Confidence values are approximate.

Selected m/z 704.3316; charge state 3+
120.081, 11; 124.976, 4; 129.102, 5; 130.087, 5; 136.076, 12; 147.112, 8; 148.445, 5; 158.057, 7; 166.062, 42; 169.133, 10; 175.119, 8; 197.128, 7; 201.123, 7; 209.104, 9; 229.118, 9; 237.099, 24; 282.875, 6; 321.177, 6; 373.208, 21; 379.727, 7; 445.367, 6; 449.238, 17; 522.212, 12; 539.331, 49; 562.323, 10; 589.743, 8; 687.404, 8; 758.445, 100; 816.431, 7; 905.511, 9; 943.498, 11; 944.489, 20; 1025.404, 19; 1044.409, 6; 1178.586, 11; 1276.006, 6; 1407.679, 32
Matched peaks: y1 +K (147.112), y3 +SS (321.177), y5 +GA (449.238), y6 +L (562.323), y8 +PV (758.445), y8^2 (379.727), y9 +F (905.511), b1 +(fo)-H (166.062), b2 +A (237.099), b9^2 (522.212), y1-H2O (129.102), y1-NH3 (130.087), b9-H2O (1025.404), a2 (209.104), PV-CO internal (169.133), PV internal (197.128), DI-CO internal (201.123), DI internal (229.118), imm. F (120.081), imm. Y (136.076)
Top hit: (fo)-HAPDIHNDDYFPVLGASSK
Chance of being right: 0.85
Mods: formylation on the N-terminus; Precursor error: -1.2 ppm; Share of listed intensity explained: 60%; Taxon: Trichoplusia ni; Neutral mass: 2109.973 Da; Residues the ladder does not order: P3-D9, P12-V13, G15-A16

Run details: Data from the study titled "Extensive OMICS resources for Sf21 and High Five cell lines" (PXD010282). The study covers Spodoptera frugiperda and Trichoplusia ni. Conditions of this sample: strain: High Five; material: cells; extract: tryptic peptides, high pH reversed-phase prefractionated; method: MaxQuant Andromeda peak list, HCD FTMS. Digestion enzyme: trypsin. Fragments with a clear isotope pattern were recalculated as singly charged ions.